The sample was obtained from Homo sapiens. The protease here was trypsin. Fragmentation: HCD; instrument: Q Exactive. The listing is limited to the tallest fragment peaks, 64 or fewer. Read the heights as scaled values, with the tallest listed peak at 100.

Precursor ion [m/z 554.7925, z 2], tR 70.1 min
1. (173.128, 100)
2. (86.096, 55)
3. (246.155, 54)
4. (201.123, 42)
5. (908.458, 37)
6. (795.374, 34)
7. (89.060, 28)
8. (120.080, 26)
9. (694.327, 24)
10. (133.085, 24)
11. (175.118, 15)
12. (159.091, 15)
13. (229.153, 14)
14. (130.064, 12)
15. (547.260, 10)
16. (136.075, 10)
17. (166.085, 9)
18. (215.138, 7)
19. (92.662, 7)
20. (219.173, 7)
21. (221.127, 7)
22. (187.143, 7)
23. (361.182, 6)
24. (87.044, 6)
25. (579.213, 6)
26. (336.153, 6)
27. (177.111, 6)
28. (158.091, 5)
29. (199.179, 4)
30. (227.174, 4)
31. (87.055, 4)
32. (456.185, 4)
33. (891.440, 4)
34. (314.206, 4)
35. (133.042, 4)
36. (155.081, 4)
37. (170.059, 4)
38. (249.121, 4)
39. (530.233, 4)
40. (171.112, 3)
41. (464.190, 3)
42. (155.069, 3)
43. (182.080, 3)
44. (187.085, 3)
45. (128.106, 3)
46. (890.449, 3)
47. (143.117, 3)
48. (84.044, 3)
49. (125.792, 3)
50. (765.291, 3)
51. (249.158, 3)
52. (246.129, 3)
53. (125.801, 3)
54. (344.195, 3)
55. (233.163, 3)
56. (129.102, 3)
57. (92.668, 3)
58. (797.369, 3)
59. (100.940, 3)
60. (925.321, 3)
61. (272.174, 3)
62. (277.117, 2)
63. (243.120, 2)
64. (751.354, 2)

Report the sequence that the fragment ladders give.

A neutral mass of 1107.570 Da follows from the precursor at m/z 554.7925 with charge 2+.

Take water plus a proton (19.018) as the start and read the y series from the C-terminus:
y1 175.118: +156.100 = R
y2 246.155: +71.037 = A
y3 361.182: +115.027 = D
y4 547.260: +186.078 = W
y5 694.327: +147.067 = F
y6 795.374: +101.047 = T
y7 908.458: +113.084 = L/I
End of the y ladder to MH+: 200.12 = maybe L/I + S, or T + V; order not shown

b series read N-terminus first; origin at a proton (1.007):
b2 201.123: +200.116 = maybe L/I + S, or T + V; order not shown
b3 314.206: +113.083 = L/I

These singly charged ions give only part of the sequence: [200.116 Da]LTFWDAR. Each L may be isoleucine.

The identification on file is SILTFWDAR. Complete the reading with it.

200.116 Da is SI, whose residues add up to 200.116.
Total: 1107.571 Da calculated, 1107.570 Da from the precursor.

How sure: almost certain, 99%
Annotation:
86.096	L/I immonium
120.080	F immonium
158.091	y1-NH3
159.091	W immonium
173.128	a2
175.118	y1
187.143	internal LT-CO
199.179	internal IL-CO
201.123	b2
215.138	internal LT
221.127	internal TF-CO
227.174	internal IL
246.155	y2
249.121	internal TF
314.206	b3
361.182	y3
530.233	y4-NH3
547.260	y4
694.327	y5
795.374	y6
890.449	y7-H2O
891.440	y7-NH3
908.458	y7